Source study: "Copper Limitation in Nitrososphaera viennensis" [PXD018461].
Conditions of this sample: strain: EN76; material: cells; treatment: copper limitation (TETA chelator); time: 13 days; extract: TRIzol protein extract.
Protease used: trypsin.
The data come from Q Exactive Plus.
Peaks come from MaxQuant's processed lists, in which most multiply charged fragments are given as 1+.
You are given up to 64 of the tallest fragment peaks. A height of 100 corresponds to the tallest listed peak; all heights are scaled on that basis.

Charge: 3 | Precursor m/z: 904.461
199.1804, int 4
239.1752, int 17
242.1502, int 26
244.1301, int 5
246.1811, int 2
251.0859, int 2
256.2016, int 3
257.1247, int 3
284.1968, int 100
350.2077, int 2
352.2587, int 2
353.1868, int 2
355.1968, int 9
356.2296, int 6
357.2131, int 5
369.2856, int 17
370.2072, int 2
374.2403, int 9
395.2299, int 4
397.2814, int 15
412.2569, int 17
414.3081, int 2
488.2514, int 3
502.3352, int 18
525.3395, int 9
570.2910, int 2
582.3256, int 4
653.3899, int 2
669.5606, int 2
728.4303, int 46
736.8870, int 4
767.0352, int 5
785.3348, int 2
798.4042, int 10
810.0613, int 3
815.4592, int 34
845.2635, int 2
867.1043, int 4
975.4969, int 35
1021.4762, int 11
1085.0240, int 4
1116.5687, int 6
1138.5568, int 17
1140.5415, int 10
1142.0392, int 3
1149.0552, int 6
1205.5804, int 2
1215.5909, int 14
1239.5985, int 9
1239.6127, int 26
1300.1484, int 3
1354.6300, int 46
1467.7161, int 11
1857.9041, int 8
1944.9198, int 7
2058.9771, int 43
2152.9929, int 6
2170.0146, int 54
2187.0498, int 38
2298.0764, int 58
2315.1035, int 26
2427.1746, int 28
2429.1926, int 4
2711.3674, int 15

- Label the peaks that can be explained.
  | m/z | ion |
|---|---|
| 284.1968 | b3 |
| 2298.0764 | y19-NH3 |
| 2170.0146 | y18-NH3 |
| 1354.6300 | y11 |
| 728.4303 | y6 |
| 2058.9771 | y17 |
| 2187.0498 | y18 |
| 975.4969 | y8 |
| 815.4592 | y7 |
| 242.1502 | int(LQ) |
| 2315.1035 | y19 |
| 502.3352 | y4 |
| 369.2856 | a4 |
| 412.2569 | int(GILQ) |
| 1138.5568 | y9 |
| 2711.3674 | p |
| 397.2814 | b4 |
| 1467.7161 | y12 |
| 1021.4762 | y17-NH3²⁺ |
| 798.4042 | y13²⁺ |
| 525.3395 | b5 |
| 374.2403 | y3 |
| 355.1968 | int(PEK) |
| 1239.5985 | y10 |
| 1857.9041 | y15 |
| 356.2296 | y3-H2O |
| 1149.0552 | y19-H2O²⁺ |
| 1116.5687 | b10 |
| 244.1301 | int(DK) |
| 357.2131 | y3-NH3 |
| 736.8870 | b13²⁺ |
| 582.3256 | int(PEKQV) |
| 1085.0240 | y18-H2O²⁺ |
| 810.0613 | y20³⁺ |
| 488.2514 | y8²⁺ |
| 257.1247 | int(QQ) |
| 256.2016 | a3 |
| 370.2072 | int(LQQ) |
| 1205.5804 | y20-H2O²⁺ |
| 246.1811 | y2 |

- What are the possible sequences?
  IGILQQNSFDKIDTYC(+57.02)SPEKQVK
How sure: high, 99%